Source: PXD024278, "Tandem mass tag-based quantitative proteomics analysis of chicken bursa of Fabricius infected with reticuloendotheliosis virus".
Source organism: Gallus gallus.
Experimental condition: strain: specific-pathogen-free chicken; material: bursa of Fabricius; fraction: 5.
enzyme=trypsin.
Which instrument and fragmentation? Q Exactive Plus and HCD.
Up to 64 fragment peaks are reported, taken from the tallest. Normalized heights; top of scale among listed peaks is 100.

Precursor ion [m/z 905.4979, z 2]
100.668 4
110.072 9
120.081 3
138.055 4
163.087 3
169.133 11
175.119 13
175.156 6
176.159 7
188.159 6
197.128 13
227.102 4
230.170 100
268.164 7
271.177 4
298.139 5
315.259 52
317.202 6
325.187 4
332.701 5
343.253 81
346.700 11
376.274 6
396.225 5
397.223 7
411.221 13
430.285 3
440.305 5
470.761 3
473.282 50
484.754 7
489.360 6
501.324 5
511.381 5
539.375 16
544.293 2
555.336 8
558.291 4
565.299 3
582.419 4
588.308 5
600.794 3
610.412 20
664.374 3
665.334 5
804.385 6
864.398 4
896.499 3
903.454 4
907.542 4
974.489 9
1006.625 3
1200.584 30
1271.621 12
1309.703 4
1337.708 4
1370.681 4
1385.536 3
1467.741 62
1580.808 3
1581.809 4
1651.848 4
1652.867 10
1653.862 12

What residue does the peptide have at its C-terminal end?
Arginine (R).

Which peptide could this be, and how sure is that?
#1 (tmt)-LPVAPEAVSEDGQIR | 99%

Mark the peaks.
internal PV-28 (169.133), y1 (175.119), internal PV (197.128), internal PE (227.102), whole tag (230.170), internal PVA (268.164), y2-17 (271.177), internal APE (298.139), a1 (315.259), b1 (343.253), b2 (440.305), y4 (473.282), a3 (511.381), b3 (539.375), internal PVAPEA (565.299), a4 (582.419), y5 (588.308), y11^2+ (600.794), b4 (610.412), y7 (804.385), precursor-18^2+ (896.499), y8 (903.454), b7 (907.542), y9 (974.489), y11 (1200.584), y12 (1271.621), b11 (1337.708), y13 (1370.681), y14 (1467.741)

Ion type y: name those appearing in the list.
y1, y4, y5, y7, y8, y9, y11, y12, y13 and y14.

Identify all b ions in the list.
b1, b2, b3, b4, b7 and b11.